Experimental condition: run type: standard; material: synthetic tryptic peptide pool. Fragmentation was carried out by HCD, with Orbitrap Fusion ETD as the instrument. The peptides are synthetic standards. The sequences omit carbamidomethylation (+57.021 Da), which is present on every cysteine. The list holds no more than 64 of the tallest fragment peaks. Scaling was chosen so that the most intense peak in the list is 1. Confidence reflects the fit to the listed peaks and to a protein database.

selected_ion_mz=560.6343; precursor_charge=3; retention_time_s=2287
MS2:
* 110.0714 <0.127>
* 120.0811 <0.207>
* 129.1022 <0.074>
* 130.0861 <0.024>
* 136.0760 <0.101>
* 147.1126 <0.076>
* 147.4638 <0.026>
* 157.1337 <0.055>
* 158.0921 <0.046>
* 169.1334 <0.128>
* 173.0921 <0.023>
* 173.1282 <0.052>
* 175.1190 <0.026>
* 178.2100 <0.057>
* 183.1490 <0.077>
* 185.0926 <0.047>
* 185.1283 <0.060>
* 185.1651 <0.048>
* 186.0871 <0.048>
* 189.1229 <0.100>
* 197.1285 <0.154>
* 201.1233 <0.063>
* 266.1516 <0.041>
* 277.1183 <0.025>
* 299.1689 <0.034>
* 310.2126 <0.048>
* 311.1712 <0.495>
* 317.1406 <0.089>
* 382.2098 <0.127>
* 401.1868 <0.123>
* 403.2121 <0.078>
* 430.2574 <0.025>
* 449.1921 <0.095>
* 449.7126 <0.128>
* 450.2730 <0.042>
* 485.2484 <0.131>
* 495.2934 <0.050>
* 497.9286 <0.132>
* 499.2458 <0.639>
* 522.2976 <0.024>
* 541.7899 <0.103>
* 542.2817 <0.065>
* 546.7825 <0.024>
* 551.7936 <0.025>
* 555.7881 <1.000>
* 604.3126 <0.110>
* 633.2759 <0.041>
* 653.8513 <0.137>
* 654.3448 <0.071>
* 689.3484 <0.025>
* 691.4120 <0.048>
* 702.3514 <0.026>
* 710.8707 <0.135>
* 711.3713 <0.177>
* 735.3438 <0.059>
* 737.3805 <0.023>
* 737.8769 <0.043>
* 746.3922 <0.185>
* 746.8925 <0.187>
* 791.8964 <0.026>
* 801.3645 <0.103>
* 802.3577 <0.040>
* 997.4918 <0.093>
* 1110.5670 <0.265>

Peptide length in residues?
A total of 17 residues.

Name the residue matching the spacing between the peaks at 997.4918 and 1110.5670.
The match is leucine or isoleucine (L/I): gap 113.0752, residue mass 113.0841.

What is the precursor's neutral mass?
It comes to 1678.881 Da, via (m/z − 1.00728) × 3.

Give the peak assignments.
m/z 189.1229: y2 +LG
m/z 449.1921: b4
m/z 633.2759: b6 +PS
m/z 317.1406: b6²⁺
m/z 801.3645: b8 +PA
m/z 401.1868: b8²⁺
m/z 449.7126: b9²⁺ +P
m/z 997.4918: b10 +V
m/z 499.2458: b10²⁺
m/z 1110.5670: b11 +L
m/z 555.7881: b11²⁺
m/z 604.3126: b12²⁺ +P
m/z 653.8513: b13²⁺ +V
m/z 710.8707: b14²⁺ +N
m/z 746.3922: b15²⁺ +A
m/z 546.7825: b11-H2O²⁺
m/z 702.3514: b14-NH3²⁺
m/z 737.3805: b15-H2O²⁺
m/z 737.8769: b15-NH3²⁺
m/z 157.1337: AL-CO internal
m/z 158.0921: NA-CO internal
m/z 169.1334: PV-CO internal
m/z 185.0926: PS internal
m/z 185.1283: AL internal
m/z 186.0871: NA internal
m/z 197.1285: PV internal
m/z 266.1516: PAP internal
m/z 299.1689: NAL internal
m/z 310.2126: PVL internal
m/z 311.1712: PVN internal
m/z 382.2098: PVNA internal
m/z 495.2934: PVNAL internal
m/z 110.0714: immonium H
m/z 654.3448: b13²⁺ M+1
m/z 711.3713: b14²⁺ M+1
m/z 746.8925: b15²⁺ M+1
m/z 802.3577: b8 M+1

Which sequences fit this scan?
HSSHPSPAPVLPVNALG
Reliability: 99%

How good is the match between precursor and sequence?
The theoretical m/z is 560.6336, which gives an error of +1.2 ppm.

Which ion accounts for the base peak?
mz=555.7881; ion=b11²⁺; description=the first 11 residues (HSSHPSPAPVL), charge 2+

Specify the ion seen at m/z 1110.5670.
The annotation at m/z 1110.5670 is b11, which stands for the first 11 residues (HSSHPSPAPVL), charge 1+.